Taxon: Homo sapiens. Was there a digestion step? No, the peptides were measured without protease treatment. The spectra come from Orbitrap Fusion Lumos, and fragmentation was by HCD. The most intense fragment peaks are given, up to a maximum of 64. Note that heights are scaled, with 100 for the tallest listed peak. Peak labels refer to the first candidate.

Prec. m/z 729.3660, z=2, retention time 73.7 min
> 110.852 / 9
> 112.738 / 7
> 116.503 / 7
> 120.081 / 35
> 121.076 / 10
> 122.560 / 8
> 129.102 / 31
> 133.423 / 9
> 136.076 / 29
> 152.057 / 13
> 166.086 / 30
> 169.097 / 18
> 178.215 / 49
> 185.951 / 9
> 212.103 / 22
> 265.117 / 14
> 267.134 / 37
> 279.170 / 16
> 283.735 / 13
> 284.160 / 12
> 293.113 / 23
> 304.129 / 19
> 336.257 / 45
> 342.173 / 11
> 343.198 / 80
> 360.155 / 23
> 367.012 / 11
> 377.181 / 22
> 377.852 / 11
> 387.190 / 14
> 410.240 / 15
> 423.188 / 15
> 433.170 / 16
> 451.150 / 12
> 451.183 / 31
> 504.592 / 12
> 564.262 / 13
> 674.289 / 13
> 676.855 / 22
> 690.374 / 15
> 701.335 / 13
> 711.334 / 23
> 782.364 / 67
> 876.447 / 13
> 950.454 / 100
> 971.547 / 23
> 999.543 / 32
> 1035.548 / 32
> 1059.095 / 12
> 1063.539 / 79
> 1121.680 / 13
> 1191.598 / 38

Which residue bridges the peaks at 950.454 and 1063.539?
Delta = 113.085; match: leucine or isoleucine (L/I) (residue mass 113.084).

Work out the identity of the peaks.
y1+ +F: 166.086
y2+ +T: 267.134
b4+: 564.262
b5+ +F: 711.334
b6+ +A: 782.364
b8+ +PA: 950.454
b9+ +I: 1063.539
b10+ +Q: 1191.598
y3-H2O+: 377.181
b9-CH4SO+: 999.543
a9+: 1035.548
IQT internal: 343.198
PAIQ internal: 410.240
Imm-F: 120.081
Imm-Y: 136.076

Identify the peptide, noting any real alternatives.
RYM[Oxidation]PFAPAIQTF
Reliability: 99%

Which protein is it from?
Ubiquitin-like modifier-activating enzyme 7 (UBA7, P41226), residues 895 to 906.

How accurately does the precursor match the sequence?
That is an error of +0.1 ppm, since the calculated m/z is 729.3659.